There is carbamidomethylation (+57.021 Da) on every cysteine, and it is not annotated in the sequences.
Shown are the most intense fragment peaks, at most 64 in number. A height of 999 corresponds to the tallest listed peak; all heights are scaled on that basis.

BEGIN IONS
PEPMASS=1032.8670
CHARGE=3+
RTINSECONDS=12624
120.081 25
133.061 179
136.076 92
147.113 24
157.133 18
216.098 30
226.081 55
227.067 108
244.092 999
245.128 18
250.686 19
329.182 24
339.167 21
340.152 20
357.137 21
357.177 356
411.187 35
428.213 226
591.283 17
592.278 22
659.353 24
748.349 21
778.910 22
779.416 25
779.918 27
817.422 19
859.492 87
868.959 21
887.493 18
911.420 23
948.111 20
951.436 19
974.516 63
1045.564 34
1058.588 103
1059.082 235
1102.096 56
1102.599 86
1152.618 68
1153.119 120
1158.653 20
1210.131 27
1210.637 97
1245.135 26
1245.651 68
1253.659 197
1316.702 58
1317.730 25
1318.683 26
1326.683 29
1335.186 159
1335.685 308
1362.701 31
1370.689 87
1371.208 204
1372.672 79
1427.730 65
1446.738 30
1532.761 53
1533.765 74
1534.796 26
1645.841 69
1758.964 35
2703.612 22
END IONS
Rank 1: DQIAYSDTSPFLILSEASLADLNSRLEK
Probability: 0.99
PTMs: none; Share of listed intensity explained: 75%
Labelled peaks:
- 120.081: imm(F)
- 136.076: imm(Y)
- 147.113: y1
- 216.098: a2
- 226.081: b2-H2O
- 227.067: b2-NH3
- 244.092: b2
- 245.128: int PF
- 329.182: a3
- 339.167: b3-H2O
- 340.152: b3-NH3
- 357.177: b3
- 411.187: b4-NH3
- 428.213: b4
- 591.283: b5
- 859.492: y7
- 974.516: y8
- 1045.564: y9
- 1058.588: y19 2+
- 1059.082: y19 2+ M+1
- 1102.096: y20 2+
- 1102.599: y20 2+ M+1
- 1152.618: y21 2+
- 1153.119: y21 2+ M+1
- 1158.653: y10
- 1210.131: y22 2+
- 1245.135: y23-NH3 2+
- 1253.659: y23 2+
- 1316.702: y12
- 1326.683: y24-NH3 2+
- 1335.186: y24 2+
- 1335.685: y24 2+ M+1
- 1370.689: y25 2+
- 1427.730: y13-H2O
- 1758.964: y16

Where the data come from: This sample is of Homo sapiens origin. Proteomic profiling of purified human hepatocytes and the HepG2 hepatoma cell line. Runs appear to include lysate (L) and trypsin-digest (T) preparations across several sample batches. The sample: method: Q Exactive, LC-MS/MS. Cleaved with trypsin. Fragmentation used: HCD.